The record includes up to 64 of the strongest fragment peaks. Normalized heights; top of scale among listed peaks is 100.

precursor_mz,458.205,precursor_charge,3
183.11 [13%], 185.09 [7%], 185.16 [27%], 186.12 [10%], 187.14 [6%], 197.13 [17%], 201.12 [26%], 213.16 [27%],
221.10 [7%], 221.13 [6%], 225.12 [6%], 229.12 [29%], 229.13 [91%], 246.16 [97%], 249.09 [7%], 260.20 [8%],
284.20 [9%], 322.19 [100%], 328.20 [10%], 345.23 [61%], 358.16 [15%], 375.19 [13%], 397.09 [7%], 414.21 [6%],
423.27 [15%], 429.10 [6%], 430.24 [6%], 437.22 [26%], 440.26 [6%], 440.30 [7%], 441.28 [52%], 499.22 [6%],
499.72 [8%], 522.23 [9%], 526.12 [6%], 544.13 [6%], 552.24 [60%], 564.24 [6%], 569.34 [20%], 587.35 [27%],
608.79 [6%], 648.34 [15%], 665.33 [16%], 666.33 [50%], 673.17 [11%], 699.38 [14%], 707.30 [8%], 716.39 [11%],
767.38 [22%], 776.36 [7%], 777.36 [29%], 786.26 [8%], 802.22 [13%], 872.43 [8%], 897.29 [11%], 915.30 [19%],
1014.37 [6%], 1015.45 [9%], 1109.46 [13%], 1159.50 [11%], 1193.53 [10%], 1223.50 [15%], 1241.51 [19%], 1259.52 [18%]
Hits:
1) LDEQM(+15.99)EELVAR + an aluminium ion in place of three protons (+23.958 Da) (site open), high, 90%
Taxon: Saccharomyces cerevisiae | Precursor neutral mass: 1371.593 Da
Explained peaks:
246.16: y2
229.13: y2-17
345.23: y3
441.28: y4-17
229.12: b2
213.16: internal LV
587.35: y5
185.16: internal LV-28
201.12: a2
569.34: y5-18
915.30: b7
1241.51: y10-18
1259.52: y10
358.16: b3
897.29: b7-18
328.20: y3-17
284.20: internal LVA
1015.45: y8
786.26: b6
440.30: y4-18
429.10: internal QM(+15.99)E(+23.96)
499.22: y8-18(2+)

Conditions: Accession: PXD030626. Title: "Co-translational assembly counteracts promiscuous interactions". The sample was sourced from Saccharomyces cerevisiae. Recorded for this sample: material: affinity pull-down eluate. The protease used was trypsin. MS used: Orbitrap Fusion Lumos. Fragments with a clear isotope pattern were recalculated as singly charged ions.